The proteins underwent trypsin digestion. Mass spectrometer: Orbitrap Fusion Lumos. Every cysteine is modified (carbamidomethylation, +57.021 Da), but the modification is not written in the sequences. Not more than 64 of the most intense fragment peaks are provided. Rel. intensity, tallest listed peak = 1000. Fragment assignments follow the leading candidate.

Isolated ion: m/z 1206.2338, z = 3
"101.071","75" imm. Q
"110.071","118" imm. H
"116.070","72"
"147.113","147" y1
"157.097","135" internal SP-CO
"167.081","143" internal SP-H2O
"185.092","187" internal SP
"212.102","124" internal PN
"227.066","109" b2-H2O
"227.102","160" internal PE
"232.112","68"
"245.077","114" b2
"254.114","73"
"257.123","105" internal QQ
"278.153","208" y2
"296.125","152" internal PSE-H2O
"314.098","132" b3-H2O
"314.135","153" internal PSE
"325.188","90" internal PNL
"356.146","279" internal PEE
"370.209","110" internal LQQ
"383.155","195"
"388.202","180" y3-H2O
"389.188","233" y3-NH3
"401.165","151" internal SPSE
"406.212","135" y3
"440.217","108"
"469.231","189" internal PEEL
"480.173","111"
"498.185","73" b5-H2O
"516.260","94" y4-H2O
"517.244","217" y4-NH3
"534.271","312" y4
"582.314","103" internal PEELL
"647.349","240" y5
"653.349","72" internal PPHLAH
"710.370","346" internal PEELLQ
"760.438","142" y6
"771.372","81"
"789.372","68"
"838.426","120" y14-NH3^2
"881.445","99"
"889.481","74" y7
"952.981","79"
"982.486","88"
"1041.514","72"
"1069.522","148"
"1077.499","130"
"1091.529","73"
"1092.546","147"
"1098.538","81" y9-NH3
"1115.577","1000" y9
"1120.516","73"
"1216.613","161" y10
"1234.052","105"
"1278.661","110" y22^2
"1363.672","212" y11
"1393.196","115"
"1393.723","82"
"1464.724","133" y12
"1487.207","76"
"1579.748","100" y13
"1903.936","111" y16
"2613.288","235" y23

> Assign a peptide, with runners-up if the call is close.
EDSPSESTGNGPPHLAHPNLDTFTPEELLQQMK (prob. 0.99)

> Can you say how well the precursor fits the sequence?
We calculate m/z 1206.2335, so the error is +0.2 ppm.

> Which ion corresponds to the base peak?
The peak at m/z 1115.577 is assigned to y9, which represents the last 9 residues (PEELLQQMK), charge 1+.

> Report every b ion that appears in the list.
b2.

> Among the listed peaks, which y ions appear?
y1, y2, y3, y4, y5, y6, y7, y9, y10, y11, y12, y13, y16, y22 and y23.